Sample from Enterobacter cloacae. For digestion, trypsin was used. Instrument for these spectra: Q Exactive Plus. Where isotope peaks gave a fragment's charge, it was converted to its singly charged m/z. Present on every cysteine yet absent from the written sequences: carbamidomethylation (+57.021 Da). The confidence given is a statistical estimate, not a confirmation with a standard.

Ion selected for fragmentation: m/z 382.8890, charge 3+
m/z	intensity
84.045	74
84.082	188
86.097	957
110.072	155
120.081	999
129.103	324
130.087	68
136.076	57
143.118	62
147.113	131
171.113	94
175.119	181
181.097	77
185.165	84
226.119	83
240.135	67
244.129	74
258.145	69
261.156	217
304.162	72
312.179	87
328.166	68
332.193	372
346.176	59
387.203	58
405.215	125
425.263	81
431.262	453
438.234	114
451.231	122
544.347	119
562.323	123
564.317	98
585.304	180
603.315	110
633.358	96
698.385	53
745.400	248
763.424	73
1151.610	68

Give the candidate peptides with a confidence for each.
EKPTFLVANK, probability 99%

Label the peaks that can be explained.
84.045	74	imm E-H2O
84.082	188	imm K-NH3
86.097	957	imm L/I
110.072	155	unknown
120.081	999	imm F
129.103	324	y1-H2O
130.087	68	y1-NH3
136.076	57	unknown
143.118	62	int. VA-CO
147.113	131	y1
171.113	94	int. VA
175.119	181	unknown
181.097	77	unknown
185.165	84	unknown
226.119	83	unknown
240.135	67	b2-H2O
244.129	74	y2-NH3
258.145	69	b2
261.156	217	y2
304.162	72	unknown
312.179	87	unknown
328.166	68	int. PTF-H2O
332.193	372	y3
346.176	59	int. PTF
387.203	58	unknown
405.215	125	unknown
425.263	81	unknown
431.262	453	y4
438.234	114	b4-H2O
451.231	122	unknown
544.347	119	y5
562.323	123	unknown
564.317	98	unknown
585.304	180	b5-H2O
603.315	110	b5
633.358	96	unknown
698.385	53	b6-H2O
745.400	248	unknown
763.424	73	unknown
1151.610	68	unknown

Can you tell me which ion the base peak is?
For m/z 120.081, the assignment is imm F: the immonium ion of phenylalanine.

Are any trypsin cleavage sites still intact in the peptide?
Zero.

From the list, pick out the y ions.
y1, y2, y3, y4 and y5.

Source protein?
GTPase Der (der, A0A2T4XXC2), residues 110 to 119; number of other genes with the same peptide: 1.